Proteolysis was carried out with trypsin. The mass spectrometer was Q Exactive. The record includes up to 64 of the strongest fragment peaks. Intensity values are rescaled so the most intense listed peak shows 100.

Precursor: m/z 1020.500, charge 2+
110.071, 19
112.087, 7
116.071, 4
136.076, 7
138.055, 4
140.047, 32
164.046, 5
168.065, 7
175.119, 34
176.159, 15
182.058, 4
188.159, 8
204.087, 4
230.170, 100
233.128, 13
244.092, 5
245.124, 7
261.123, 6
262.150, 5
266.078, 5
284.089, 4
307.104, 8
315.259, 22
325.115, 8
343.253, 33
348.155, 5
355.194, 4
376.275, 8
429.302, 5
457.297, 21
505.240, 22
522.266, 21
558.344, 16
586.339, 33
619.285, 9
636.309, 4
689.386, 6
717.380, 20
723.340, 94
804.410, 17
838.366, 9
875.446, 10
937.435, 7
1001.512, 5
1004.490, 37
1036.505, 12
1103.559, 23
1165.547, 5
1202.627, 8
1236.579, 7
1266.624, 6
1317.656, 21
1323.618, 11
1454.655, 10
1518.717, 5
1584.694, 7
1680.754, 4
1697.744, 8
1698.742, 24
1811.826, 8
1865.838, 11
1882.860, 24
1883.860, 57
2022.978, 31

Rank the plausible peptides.
[+229.1629]-LNEMSAEVVDSNPYSR - 99%

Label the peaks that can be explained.
230.170	cleaved tag
723.340	y6
1004.490	b7
175.119	y1
586.339	b3
343.253	b1
1103.559	b8
315.259	a1
505.240	y4-NH3
457.297	b2
522.266	y4
1317.656	b10
717.380	b4
804.410	b5
558.344	a3
233.128	int PY-CO
1036.505	y9
1323.618	y12
875.446	b6
1454.655	y13
619.285	y5-NH3
838.366	y7
1202.627	b9
1697.744	y15
112.087	imm R-NH3
1236.579	y11
245.124	y2-NH3
937.435	y8
136.076	imm Y
261.123	int PY
689.386	a4
348.155	int PYS
1518.717	b12
262.150	y2
429.302	a2
244.092	int NE
1165.547	y10
636.309	y5

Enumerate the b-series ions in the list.
b1, b2, b3, b4, b5, b6, b7, b8, b9, b10 and b12.

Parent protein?
Ubiquitin-like modifier-activating enzyme 5 (NEMVEDRAFT_v1g189522, A7SGA5), residues 33 to 48.

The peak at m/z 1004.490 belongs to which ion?
Peak at m/z 1004.490, assigned b7: the first 7 residues (LNEMSAE), charge 1+.